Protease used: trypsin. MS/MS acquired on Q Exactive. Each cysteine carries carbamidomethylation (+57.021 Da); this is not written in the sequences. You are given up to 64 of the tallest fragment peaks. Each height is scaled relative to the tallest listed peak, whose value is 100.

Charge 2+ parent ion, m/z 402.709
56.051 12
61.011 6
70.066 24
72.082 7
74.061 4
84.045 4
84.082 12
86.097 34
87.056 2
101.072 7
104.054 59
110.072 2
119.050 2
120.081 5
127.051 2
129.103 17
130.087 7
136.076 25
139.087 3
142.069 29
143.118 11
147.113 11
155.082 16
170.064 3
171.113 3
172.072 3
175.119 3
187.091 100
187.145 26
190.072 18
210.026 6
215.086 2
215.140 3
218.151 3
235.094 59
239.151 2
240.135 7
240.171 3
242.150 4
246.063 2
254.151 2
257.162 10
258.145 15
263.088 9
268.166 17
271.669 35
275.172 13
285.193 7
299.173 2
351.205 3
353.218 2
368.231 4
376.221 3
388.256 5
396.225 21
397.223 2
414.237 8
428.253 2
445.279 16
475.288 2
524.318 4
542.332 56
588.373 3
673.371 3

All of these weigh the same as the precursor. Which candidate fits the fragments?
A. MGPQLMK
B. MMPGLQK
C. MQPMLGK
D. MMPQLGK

Pick B, MMPGLQK. The b and y ions that match come to 2 for A, 8 for B, 2 for C and 6 for D.

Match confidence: 0.99
Fragment assignments: 147.11 -> y1, 275.17 -> y2, 388.26 -> y3, 445.28 -> y4, 542.33 -> y5, 271.67 -> y5^2+, 673.37 -> y6, 263.09 -> b2, 129.10 -> y1-18, 130.09 -> y1-17, 257.16 -> y2-18, 258.15 -> y2-17, 428.25 -> y4-17, 235.09 -> a2, 143.12 -> GL-28 internal, 155.08 -> PG internal, 171.11 -> GL internal, 242.15 -> LQ internal, 268.17 -> PGL internal, 299.17 -> GLQ internal, 396.23 -> PGLQ internal, 70.07 -> immonium P, 84.05 -> immonium Q-17, 84.08 -> immonium K-17, 86.10 -> immonium L/I, 101.07 -> immonium Q, 104.05 -> immonium M